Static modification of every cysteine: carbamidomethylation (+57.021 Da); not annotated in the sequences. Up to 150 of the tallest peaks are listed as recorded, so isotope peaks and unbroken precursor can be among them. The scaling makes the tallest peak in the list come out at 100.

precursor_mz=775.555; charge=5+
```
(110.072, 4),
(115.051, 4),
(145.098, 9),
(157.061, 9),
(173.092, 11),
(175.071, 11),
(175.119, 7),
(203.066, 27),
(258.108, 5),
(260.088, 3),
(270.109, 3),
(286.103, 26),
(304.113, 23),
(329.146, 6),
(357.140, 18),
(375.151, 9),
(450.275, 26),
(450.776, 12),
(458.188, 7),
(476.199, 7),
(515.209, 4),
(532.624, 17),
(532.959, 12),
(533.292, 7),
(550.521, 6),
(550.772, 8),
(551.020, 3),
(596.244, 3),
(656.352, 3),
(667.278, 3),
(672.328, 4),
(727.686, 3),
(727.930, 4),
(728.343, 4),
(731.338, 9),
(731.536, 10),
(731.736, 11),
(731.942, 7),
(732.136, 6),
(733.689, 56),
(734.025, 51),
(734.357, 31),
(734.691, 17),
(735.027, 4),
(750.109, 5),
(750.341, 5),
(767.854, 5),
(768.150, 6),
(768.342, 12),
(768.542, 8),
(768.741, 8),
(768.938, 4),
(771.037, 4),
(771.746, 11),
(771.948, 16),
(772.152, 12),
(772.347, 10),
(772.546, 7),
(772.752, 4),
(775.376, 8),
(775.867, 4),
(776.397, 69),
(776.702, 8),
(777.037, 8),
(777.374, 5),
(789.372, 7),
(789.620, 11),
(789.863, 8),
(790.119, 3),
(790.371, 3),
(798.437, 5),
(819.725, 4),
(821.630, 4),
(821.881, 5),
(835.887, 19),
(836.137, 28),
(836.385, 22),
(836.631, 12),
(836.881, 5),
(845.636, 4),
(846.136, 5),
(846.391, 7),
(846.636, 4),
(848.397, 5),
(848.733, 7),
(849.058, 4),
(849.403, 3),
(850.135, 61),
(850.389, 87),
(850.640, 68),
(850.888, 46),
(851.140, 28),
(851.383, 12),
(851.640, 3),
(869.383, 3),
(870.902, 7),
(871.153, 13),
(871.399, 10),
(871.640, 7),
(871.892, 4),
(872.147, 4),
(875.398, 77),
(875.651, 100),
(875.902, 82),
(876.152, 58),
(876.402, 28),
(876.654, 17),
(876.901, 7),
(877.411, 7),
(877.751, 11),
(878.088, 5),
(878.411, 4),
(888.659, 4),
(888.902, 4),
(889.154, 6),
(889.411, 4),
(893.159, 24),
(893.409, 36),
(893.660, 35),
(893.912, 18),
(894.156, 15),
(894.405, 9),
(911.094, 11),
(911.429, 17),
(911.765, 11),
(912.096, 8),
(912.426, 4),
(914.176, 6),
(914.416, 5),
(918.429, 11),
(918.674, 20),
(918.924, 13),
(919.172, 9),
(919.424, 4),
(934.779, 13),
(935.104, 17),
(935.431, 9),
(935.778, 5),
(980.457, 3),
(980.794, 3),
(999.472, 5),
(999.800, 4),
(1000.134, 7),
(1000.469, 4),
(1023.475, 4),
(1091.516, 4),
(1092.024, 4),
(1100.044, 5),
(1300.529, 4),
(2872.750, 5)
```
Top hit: SDTATGGESAGHATSSQEPSGCSDQRPAEDLNIRVER isolated at M+1
Est. probability: 90%
Chemical formula: C152H246N52O65S
Monoisotopic mass: 3871.7263 Da
Bond coverage: 15 of 36
Residues the ladder does not order: S1-D2, G6-A10, T14-S15, S16-E18, P19-S20, G21-D24, Q25-R26, P27-D30, L31-E36
Peaks accounted for: y19(3+) = 733.69; y19(3+) 13C = 734.03; y19(3+) 13C2 = 734.36; b2 = 203.07; b3-H2O = 286.10; y7(2+) = 450.28; b3 = 304.11; b4-H2O = 357.14; y24(3+) 13C = 911.43; y13(3+) = 532.62; y19(3+) 13C3 = 734.69; precursor-NH3(5+) = 771.95; y25(3+) = 934.78; y13(3+) 13C = 532.96; y7(2+) 13C = 450.78; precursor-NH3(5+) 13C = 772.15; y24(3+) 13C2 = 911.77; a2 = 175.07; y24(3+) = 911.09; precursor-H2O(5+) = 771.75; precursor-NH3(5+) 13C2 = 772.35; b4 = 375.15; y24(3+) 13C3 = 912.10; b5-H2O = 458.19; y22(3+) 13C = 848.73; y1 = 175.12; y27(3+) 13C2 = 1000.13; b5 = 476.20; y13(3+) 13C2 = 533.29; precursor-NH3(5+) 13C3 = 772.55; y22(3+) = 848.40; y27(3+) = 999.47; y19(2+) = 1100.04; y13(2+) = 798.44; y19-NH3(2+) 13C = 1092.02; y27(3+) 13C = 999.80; imm(H) = 110.07; y27(3+) 13C3 = 1000.47; b6-H2O = 515.21; y19-NH3(2+) = 1091.52; y17(3+) = 672.33; y26(3+) = 980.46; y11(2+) = 656.35; y26(3+) 13C = 980.79

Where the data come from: The biological material was derived from Homo sapiens. Conditions of this sample: material: cell line; strain: TOV112DR. The digesting enzyme was trypsin. Fragmentation technique: HCD.